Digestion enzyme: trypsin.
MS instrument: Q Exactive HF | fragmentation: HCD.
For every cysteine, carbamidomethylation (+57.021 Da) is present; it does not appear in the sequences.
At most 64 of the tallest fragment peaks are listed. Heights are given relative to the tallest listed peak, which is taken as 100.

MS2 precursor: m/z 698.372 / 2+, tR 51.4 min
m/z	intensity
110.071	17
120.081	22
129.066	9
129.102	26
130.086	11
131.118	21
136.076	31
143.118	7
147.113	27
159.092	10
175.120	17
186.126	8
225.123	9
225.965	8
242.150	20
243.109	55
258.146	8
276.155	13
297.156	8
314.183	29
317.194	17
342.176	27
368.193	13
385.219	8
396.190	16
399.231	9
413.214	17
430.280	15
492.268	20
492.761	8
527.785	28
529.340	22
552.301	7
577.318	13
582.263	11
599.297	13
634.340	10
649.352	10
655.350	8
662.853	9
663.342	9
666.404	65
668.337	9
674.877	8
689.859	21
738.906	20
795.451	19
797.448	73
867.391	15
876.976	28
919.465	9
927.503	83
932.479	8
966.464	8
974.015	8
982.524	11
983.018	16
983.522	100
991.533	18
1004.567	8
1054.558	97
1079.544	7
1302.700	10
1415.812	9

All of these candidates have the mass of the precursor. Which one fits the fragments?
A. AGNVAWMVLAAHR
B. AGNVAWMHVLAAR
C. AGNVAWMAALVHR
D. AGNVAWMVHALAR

Best fit: B
b and y ions matched in the spectrum: 16 for A, 22 for B, 16 for C and 18 for D.

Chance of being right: 99%
Annotation:
110.071	immonium H
129.066	b2
159.092	immonium W
175.120	y1
243.109	b3
314.183	a4
317.194	y3
342.176	b4
385.219	a5
396.190	b5-NH3
399.231	y7^2
413.214	b5
430.280	y4
492.268	y8^2
527.785	y9^2
529.340	y5
577.318	y10^2
582.263	b6-NH3
599.297	b6
634.340	y11^2
662.853	y12^2
666.404	y6
689.859	p-NH3^2
797.448	y7
867.391	b8
966.464	b9
983.522	y8
1054.558	y9
1079.544	b10